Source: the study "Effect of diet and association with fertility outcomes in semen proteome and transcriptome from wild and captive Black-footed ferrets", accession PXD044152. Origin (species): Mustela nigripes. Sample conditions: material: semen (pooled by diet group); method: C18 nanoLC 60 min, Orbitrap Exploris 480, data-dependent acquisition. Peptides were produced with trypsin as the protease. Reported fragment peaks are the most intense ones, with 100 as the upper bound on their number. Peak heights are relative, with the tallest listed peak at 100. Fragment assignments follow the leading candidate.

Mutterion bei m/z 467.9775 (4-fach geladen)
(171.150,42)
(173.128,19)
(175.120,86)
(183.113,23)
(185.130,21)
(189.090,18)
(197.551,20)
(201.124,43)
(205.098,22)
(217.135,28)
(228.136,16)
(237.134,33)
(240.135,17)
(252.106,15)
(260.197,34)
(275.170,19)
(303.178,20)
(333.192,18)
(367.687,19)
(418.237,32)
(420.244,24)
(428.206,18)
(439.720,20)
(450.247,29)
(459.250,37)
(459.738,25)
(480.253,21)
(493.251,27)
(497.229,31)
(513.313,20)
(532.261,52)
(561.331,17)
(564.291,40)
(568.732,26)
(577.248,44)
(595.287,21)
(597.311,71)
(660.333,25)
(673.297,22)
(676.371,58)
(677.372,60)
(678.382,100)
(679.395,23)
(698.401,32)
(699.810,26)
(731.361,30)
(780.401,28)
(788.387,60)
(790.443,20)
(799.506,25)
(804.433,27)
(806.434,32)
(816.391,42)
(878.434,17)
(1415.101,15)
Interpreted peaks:
- y1, 175.120
- y2, 303.178
- y3, 450.247
- y4, 597.311
- y5^2, 367.687
- y7, 878.434
- y7^2, 439.720
- y8^2, 497.229
- y9^2, 577.248
- y9-NH3^2, 568.732
- b4-NH3^2, 228.136
- b6-H2O, 698.401
Putative peptide: SKKQPFC(+57.02)DGSHFFQR
How sure: 99%
Mods: carbamidomethylation on C7
Molecular formula: C83H121N25O23S
Cleavages seen: 8 of 14
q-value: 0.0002
From protein: CDGSH iron sulfur domain 3 (M1EK33)
Location: 56-70
Neutral mass: 1867.881 Da
Residues the ladder does not order: S1-F6, G9-S10
Likely interfering peptide: HNIQALLK, charge 2, m/z 468.78; its peaks: y2 260.197, b4 493.251, b5 564.291, b6 677.372, y7 799.506